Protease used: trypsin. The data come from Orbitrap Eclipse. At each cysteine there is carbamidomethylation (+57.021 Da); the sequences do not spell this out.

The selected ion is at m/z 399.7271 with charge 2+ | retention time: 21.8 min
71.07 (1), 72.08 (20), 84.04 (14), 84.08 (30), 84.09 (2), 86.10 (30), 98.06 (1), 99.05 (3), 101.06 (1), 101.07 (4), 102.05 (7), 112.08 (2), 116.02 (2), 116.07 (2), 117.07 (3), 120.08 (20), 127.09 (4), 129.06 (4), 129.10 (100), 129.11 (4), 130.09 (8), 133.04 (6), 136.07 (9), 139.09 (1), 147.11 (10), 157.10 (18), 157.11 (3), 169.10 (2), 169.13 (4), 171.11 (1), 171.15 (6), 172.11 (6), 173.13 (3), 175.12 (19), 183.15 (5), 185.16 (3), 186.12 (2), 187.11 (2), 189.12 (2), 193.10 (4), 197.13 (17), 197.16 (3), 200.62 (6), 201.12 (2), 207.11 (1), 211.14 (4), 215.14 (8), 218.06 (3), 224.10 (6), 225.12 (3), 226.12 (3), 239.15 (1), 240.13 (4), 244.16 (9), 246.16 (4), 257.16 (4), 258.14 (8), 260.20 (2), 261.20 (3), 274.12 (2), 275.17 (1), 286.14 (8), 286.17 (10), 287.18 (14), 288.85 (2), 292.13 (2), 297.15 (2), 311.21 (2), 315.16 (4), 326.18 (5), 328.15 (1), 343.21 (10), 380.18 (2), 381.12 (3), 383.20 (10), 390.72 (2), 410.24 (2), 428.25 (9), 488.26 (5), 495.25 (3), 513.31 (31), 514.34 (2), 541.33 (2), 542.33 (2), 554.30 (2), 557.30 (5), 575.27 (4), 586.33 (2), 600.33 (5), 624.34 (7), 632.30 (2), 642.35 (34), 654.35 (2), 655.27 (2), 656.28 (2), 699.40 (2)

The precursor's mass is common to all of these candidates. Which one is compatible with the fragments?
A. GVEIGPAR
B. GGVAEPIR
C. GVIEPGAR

A. Ion matches (b and y): 9 for A, 2 for B and 6 for C.

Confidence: 99%
Assignments: immonium V (72.08); immonium E-H2O (84.04); immonium L/I (86.10); immonium E (102.05); a2 (129.10); immonium R (129.11); b2-H2O (139.09); b2 (157.10); internal PA (169.10); internal IG (171.11); y1 (175.12); y4(2+) (200.62); internal GPA (226.12); y2 (246.16); y5(2+) (257.16); a3 (258.14); b3 (286.14); y3-NH3 (326.18); y3 (343.21); y4-NH3 (383.20); prec-H2O(2+) (390.72); y5 (513.31); y6 (642.35)